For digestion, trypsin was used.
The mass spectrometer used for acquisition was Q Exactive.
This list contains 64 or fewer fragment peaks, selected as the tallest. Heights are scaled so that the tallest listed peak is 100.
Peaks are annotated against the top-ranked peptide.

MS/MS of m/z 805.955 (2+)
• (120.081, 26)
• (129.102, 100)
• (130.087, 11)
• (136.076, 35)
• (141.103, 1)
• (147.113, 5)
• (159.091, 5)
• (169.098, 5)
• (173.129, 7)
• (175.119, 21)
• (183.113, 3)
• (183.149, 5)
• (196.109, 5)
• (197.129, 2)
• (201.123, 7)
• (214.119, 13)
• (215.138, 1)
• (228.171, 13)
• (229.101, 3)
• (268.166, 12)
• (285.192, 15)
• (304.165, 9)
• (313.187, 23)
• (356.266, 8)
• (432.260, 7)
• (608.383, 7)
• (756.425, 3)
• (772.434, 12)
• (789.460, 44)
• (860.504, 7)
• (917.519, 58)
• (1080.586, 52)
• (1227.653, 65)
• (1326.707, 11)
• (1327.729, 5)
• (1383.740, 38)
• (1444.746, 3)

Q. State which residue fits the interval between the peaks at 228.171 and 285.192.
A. Gap 57.021: glycine (G), residue mass 57.021.

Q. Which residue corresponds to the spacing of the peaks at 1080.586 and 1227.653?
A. The residue mass of phenylalanine (F) is 147.068, which matches the gap of 147.067.

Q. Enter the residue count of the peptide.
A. It contains 15 residues.

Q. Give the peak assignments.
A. y1+ (175.119), y7+ (789.460), y8+ (860.504), y9+ (917.519), y10+ (1080.586), y11+ (1227.653), y12+ (1326.707), y13+ (1383.740), y14++ (756.425), b2+ (228.171), b3+ (285.192), y7-NH3+ (772.434), b3-NH3+ (268.166), internal-AP-CO (141.103), internal-AP (169.098), internal-VT-CO (173.129), internal-VT-H2O (183.113), internal-VT (201.123), internal-GVF (304.165), internal-KGVF (432.260), Imm-F (120.081), Imm-Y (136.076)

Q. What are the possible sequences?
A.
#1 VKGVFYGAPAVVTFR | very high, 99%

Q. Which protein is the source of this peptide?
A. Translocon-associated protein subunit beta (AXX17_At5g13480, A0A178UED6), residues 108 to 122; the same sequence is also encoded elsewhere (other genes: 2).

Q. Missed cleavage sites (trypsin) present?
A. 1 (after K2).

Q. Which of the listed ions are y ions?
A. y1, y7, y8, y9, y10, y11, y12, y13 and y14.

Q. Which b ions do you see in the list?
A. b2 and b3.